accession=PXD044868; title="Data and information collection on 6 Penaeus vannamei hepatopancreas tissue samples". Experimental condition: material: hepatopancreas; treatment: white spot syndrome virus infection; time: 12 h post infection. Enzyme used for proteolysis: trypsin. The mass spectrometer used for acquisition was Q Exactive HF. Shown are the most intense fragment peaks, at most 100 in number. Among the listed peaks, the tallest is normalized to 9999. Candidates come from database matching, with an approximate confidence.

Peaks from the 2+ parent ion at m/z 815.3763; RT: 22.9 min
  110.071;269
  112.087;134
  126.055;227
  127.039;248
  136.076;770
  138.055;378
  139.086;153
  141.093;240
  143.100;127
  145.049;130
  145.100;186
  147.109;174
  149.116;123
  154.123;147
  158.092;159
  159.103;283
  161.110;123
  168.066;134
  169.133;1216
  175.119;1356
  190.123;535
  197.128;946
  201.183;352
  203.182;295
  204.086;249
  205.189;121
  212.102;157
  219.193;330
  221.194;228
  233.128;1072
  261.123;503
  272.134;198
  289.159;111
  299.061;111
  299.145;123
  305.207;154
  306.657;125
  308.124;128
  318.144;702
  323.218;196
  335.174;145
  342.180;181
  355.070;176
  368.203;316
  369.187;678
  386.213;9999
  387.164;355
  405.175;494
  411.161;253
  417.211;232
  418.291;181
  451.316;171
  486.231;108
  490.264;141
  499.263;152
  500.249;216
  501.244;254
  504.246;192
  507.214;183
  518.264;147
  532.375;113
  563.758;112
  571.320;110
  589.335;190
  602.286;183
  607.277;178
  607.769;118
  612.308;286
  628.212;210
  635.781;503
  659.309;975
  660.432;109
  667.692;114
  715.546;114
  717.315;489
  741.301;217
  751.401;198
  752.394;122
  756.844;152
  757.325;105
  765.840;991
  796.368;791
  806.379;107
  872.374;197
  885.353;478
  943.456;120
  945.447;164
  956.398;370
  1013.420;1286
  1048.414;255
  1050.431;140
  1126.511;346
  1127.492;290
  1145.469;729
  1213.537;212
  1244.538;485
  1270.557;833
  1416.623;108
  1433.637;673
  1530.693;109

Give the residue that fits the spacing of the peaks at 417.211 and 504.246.
The distance between the peaks is 87.035, which fits the residue mass of serine (S), 87.032.

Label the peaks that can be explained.
immonium H (110.071), immonium R-NH3 (112.087), immonium Y (136.076), y1-NH3 (158.092), a2 (169.133), y1 (175.119), b2 (197.128), internal PN (212.102), internal PY-CO (233.128), internal PY (261.123), y2-NH3 (272.134), y2 (289.159), internal YGS (308.124), internal PYG (318.144), b3-H2O (342.180), y3-H2O (368.203), y3-NH3 (369.187), y3 (386.213), internal PYGS (405.175), internal HGTD (411.161), b4 (417.211), y4 (501.244), b5 (504.246), y9²⁺ (507.214), internal PYGSL (518.264), y10²⁺ (563.758), y5 (602.286), y11²⁺ (607.277), y12²⁺ (635.781), y6 (659.309), y13²⁺ (717.315), y14-H2O²⁺ (756.844), y14-NH3²⁺ (757.325), y14²⁺ (765.840), y7 (796.368), precursor-H2O²⁺ (806.379), y8 (956.398), y9 (1013.420), y10 (1126.511), y11 (1213.537), b12 (1244.538), y12 (1270.557), y13 (1433.637)

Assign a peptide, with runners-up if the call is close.
VPYGSLGC[Carbamidomethyl]HGTDPNR
ID confidence: 99%

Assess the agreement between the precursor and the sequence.
Theory gives m/z 815.3755; the error is then +0.9 ppm.